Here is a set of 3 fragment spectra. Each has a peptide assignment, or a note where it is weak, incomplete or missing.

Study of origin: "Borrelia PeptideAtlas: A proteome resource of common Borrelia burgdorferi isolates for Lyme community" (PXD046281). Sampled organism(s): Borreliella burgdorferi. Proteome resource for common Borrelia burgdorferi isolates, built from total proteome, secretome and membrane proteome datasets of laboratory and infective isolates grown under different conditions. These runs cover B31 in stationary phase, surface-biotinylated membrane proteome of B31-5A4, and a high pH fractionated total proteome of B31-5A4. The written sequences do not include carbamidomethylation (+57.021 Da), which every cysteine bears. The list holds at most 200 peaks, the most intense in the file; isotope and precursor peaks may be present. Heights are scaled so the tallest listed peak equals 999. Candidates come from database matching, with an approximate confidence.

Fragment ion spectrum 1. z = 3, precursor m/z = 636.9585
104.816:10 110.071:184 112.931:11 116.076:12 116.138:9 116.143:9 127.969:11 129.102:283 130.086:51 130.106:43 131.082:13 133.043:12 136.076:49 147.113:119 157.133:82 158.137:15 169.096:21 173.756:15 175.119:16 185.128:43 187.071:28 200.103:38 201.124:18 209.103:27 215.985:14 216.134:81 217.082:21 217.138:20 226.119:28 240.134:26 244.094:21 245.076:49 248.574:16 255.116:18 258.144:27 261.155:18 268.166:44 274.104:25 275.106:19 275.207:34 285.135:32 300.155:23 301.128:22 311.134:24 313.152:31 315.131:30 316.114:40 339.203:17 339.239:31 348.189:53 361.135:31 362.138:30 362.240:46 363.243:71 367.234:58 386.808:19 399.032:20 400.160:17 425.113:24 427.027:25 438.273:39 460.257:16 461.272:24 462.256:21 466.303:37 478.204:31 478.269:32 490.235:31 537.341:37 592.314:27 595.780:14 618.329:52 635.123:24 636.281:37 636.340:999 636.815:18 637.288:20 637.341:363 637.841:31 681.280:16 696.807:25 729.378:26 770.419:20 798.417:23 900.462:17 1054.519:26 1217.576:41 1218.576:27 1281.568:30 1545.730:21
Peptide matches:
- IADQAQ[+0.9840]YNQM[+15.9949]HMLSNK, probability 0.40
- IADQ[+0.9840]AQYNQM[+15.9949]HMLSNK, probability 0.30
- IADQAQYN[+0.9840]QM[+15.9949]HMLSNK, probability 0.15
Fragment assignments under the best match:
imm. H 110.071
y1-H2O 129.102
y1-NH3 130.086
y1-H2O 13C 130.106
y2(2+) 131.082
imm. Y 136.076
y1 147.113
a2 157.133
a2 13C 158.137
b2 185.128
y2 261.155
b3 300.155
ADQ internal 315.131
y3 348.189
y4 461.272
y5 592.314
y11-H2O(2+) 696.807
y6 729.378
y9-CH4SO 1054.519
y10-CH4SO 1217.576
y10-CH4SO 13C 1218.576
y10 1281.568
y13-CH4SO 1545.730

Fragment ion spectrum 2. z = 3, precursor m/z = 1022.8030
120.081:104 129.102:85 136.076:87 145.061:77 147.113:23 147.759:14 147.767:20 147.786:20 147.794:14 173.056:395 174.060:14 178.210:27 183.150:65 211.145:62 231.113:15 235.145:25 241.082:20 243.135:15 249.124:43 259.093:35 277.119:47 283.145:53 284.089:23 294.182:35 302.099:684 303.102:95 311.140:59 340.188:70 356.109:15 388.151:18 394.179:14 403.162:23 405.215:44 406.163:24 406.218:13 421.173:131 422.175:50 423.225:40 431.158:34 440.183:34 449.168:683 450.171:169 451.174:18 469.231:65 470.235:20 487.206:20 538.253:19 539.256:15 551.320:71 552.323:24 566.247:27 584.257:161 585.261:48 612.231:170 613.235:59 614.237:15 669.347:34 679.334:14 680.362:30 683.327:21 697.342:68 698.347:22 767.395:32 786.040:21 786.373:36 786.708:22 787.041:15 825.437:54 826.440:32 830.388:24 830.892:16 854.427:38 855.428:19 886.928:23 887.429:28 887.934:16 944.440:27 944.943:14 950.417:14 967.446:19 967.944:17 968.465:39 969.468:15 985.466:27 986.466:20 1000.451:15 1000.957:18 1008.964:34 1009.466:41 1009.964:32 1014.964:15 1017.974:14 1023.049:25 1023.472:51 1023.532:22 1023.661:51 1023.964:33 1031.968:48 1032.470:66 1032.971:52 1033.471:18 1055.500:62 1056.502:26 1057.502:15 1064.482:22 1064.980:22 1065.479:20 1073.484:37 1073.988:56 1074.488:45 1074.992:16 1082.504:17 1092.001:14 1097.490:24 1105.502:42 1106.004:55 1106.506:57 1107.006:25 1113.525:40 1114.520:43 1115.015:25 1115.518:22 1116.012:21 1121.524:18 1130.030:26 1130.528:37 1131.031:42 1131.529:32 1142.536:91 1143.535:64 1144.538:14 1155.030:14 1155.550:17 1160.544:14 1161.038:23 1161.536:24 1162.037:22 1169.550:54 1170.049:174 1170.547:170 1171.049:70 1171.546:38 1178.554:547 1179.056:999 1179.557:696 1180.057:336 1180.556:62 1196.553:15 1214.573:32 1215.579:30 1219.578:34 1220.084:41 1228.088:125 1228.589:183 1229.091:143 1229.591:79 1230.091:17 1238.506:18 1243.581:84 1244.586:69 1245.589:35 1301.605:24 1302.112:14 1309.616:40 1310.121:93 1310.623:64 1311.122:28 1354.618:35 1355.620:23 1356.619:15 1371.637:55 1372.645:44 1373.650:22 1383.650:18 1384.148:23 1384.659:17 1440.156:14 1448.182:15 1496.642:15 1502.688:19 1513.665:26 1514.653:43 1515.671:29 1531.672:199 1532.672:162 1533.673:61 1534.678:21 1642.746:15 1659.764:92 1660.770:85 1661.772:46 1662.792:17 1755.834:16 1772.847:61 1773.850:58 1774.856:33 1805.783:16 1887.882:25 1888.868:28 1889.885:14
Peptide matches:
- [+42.0106]-EEFYVPLEEDLKCQTSSNSSEKEFK selected as M+1, probability 0.99
PTMs: acetylation on the N-terminus
Backbone bonds with an ion: 21 of 24
Fragment assignments:
imm. F 120.081
y1-H2O 129.102
imm. Y 136.076
y1 147.113
y2 294.182
PLE internal 340.188
y3-H2O 405.215
y3-H2O 13C 406.218
EFY-H2O internal 422.175
y3 423.225
EFY internal 440.183
PLEE internal 469.231
PLEE internal 13C 470.235
LEED internal 487.206
EFYV internal 539.256
y4 551.320
y4 13C 552.323
PLEED internal 584.257
PLEED internal 13C 585.261
y5 680.362
PLEEDL internal 697.342
PLEEDL internal 13C 698.347
y6 767.395
y14(2+) 830.388
y14(2+) 13C 830.892
y7 854.427
y7 13C 855.428
y15(2+) 886.928
y15(2+) 13C 887.429
y15(2+) 13C2 887.934
y16(2+) 944.440
y16(2+) 13C 944.943
y8 968.465
y8 13C 969.468
y17-NH3(2+) 1000.451
y17-NH3(2+) 13C 1000.957
y17(2+) 1008.964
y17(2+) 13C 1009.466
y17(2+) 13C2 1009.964
y9 1055.500
y9 13C 1056.502
y9 13C2 1057.502
y18-H2O(2+) 1064.482
y18-H2O(2+) 13C 1064.980
y18-H2O(2+) 13C2 1065.479
y18(2+) 1073.484
y18(2+) 13C 1073.988
y18(2+) 13C2 1074.488
y18(2+) 13C3 1074.992
b18-H2O(2+) 1097.490
y19-NH3(2+) 1121.524
y19(2+) 1130.030
y19(2+) 13C 1130.528
y19(2+) 13C2 1131.031
y19(2+) 13C3 1131.529
y10 1142.536
y10 13C 1143.535
y10 13C2 1144.538
y20-H2O(2+) 1169.550
y20-NH3(2+) 1170.049
y20-NH3(2+) 13C 1170.547
y20-NH3(2+) 13C2 1171.049
y20-NH3(2+) 13C3 1171.546
y21-NH3(2+) 1219.578
y21-NH3(2+) 13C 1220.084
y21(2+) 1228.088
y21(2+) 13C 1228.589
y21(2+) 13C2 1229.091
y21(2+) 13C3 1229.591
y11 1243.581
y11 13C 1244.586
y11 13C2 1245.589
y22(2+) 1309.616
y22(2+) 13C 1310.121
y22(2+) 13C2 1310.623
y22(2+) 13C3 1311.122
y12-NH3 1354.618
y12-NH3 13C 1355.620
y12-NH3 13C2 1356.619
y12 1371.637
y12 13C 1372.645
y12 13C2 1373.650
y13-H2O 1513.665
y13-NH3 1514.653
y13-NH3 13C 1515.671
y13 1531.672
y13 13C 1532.672
y13 13C2 1533.673
y13 13C3 1534.678
y14-NH3 1642.746
y14 1659.764
y14 13C 1660.770
y14 13C2 1661.772
y14 13C3 1662.792
y15-NH3 1755.834
y15 1772.847
y15 13C 1773.850
y15 13C2 1774.856
b14-NH3 1805.783
y16 1887.882
y16 13C 1888.868
y16 13C2 1889.885

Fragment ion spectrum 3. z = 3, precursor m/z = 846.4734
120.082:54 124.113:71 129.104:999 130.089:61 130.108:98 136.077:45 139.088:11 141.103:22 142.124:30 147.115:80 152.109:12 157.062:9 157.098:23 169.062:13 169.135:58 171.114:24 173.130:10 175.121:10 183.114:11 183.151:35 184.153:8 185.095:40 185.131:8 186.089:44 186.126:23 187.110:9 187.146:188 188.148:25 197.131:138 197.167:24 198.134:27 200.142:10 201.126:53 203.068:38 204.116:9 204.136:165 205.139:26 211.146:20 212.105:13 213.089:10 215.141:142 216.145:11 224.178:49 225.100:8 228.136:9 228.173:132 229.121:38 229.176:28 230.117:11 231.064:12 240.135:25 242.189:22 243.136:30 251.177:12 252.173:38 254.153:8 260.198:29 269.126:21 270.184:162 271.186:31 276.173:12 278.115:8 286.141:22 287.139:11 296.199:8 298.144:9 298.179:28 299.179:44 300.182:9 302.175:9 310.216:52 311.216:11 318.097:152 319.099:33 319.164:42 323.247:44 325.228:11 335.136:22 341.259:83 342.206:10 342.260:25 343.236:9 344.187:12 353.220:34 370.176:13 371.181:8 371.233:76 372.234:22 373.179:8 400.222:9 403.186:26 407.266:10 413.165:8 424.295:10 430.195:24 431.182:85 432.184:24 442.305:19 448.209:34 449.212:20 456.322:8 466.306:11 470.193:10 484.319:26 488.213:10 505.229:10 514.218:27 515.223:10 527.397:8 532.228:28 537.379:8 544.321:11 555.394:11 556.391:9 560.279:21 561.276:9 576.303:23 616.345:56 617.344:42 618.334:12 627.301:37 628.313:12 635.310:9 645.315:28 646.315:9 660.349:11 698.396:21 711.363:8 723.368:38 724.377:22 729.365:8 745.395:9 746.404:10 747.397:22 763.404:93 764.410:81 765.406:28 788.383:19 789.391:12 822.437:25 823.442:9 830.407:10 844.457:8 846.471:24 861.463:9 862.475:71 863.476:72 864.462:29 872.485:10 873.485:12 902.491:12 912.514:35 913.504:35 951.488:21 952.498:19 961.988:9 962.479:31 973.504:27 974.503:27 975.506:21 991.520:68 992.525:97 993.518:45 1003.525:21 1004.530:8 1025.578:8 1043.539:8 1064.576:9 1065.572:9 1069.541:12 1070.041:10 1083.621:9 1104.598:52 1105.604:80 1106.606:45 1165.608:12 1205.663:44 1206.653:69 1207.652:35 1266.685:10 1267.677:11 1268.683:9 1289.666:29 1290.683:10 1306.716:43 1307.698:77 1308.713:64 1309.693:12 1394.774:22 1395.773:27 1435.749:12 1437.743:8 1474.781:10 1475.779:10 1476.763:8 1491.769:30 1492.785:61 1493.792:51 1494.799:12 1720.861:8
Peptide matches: no confident match